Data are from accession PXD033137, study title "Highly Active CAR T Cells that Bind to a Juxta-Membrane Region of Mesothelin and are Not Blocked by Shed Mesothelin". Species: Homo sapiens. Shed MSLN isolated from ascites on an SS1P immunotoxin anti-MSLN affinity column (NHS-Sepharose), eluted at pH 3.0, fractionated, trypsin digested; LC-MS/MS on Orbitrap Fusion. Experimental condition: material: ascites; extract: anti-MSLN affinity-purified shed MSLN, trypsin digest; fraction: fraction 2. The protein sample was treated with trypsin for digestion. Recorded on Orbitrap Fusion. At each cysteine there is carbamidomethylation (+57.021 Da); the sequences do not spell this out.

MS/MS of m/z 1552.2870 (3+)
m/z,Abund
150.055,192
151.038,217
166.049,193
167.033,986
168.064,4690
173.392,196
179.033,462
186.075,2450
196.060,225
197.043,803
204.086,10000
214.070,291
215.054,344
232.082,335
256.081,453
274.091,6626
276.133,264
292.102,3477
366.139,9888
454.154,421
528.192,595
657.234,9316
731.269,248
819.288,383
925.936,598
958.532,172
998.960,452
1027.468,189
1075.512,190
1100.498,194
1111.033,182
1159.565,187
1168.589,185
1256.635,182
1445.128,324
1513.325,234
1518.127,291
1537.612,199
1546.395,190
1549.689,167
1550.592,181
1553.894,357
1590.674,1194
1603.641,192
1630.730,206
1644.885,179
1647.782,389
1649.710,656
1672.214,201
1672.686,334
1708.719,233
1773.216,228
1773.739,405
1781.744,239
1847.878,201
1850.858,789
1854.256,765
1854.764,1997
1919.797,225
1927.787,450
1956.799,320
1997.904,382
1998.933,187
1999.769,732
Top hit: unidentified